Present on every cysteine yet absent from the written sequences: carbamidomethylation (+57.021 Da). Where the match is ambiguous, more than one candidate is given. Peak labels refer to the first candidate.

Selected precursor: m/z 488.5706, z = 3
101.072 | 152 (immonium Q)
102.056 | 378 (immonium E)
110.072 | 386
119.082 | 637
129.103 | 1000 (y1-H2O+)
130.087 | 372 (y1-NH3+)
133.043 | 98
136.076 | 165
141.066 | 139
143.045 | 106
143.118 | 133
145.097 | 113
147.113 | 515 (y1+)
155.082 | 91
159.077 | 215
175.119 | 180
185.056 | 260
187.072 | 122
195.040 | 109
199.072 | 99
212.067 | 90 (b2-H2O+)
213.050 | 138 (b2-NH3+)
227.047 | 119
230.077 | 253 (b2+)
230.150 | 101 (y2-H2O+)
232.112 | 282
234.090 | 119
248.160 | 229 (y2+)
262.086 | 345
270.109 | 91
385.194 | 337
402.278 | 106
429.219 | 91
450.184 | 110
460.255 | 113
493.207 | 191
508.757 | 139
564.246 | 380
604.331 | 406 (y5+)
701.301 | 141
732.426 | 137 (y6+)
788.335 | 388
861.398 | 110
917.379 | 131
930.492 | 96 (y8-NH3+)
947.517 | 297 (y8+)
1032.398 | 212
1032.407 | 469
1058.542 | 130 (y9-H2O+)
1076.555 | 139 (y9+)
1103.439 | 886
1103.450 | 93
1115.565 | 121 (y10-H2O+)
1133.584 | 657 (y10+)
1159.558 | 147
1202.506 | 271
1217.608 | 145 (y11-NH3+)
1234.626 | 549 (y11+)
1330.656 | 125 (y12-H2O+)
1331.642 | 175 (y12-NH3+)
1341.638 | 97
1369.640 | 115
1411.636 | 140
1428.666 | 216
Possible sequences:
1) DNTGENTKDLQTK (0.99)
Protein match: Clathrin heavy chain (Tb10.70.0830, Q38B01) | Residues: 576-588

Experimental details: Sample: Trypanosoma brucei. The sample: material: cells; time: bloodstream form. Peptides were produced with trypsin as the protease. The measurements were made on Q Exactive. Processing: isotope clusters collapsed and converted to charge 1; other peaks left as measured.